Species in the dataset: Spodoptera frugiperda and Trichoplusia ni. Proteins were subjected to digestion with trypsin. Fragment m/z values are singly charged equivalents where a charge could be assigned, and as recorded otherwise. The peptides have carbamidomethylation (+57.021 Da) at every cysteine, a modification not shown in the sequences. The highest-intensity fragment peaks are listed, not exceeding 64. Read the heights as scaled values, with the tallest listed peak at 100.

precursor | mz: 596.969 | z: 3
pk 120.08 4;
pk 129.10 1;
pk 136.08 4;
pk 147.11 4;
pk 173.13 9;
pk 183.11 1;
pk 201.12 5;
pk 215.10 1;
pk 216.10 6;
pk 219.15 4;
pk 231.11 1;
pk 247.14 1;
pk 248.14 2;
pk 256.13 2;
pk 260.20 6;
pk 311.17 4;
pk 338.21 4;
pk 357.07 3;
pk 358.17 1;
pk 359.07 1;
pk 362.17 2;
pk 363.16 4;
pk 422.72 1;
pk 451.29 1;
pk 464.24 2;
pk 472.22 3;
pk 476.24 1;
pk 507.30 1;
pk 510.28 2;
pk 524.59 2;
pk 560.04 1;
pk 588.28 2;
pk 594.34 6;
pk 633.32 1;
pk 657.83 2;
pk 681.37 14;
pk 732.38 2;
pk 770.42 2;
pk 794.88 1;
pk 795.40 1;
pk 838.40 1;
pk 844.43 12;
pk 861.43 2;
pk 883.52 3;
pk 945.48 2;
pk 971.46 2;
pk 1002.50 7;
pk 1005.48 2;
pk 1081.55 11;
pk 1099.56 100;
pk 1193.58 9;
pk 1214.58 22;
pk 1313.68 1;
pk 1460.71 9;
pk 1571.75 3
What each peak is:
y1 +K 147.11
y4 +GFR 507.30
y5 +S 594.34
y6 +S 681.37
y7^2 +Y 422.72
y9 +GT 1002.50
y10 +P 1099.56
y11 +D 1214.58
y13 +FV 1460.71
y14^2 +Q 794.88
y15^2 +S 838.40
b2 +LS 201.12
b4 +QF 476.24
b8 844.43
b9 +T 945.48
y1-18 129.10
y8-18^2 464.24
y10-18 1081.55
y14-17 1571.75
b2-18 183.11
b3-18 311.17
a2 173.13
VD internal 215.10
SQ internal 216.10
FV-28 internal 219.15
FV internal 247.14
PGT internal 256.13
FVD internal 362.17
SQF internal 363.16
immonium F 120.08
immonium Y 136.08
Proposed sequence: LSQFVDPGTYSSGFRK - confident, 99%
Modified residues: none
Calculated mass: 1787.8842 Da
Matched intensity: 82%
Backbone bonds with an ion: 13 of 15
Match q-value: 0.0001
Source protein: Uncharacterized protein LOC113496072 (LOC113496072, A0A7E5VRQ4)
Organism: Trichoplusia ni
Observed mass: 1787.885 Da
Residues whose order the peaks leave open: G13-R15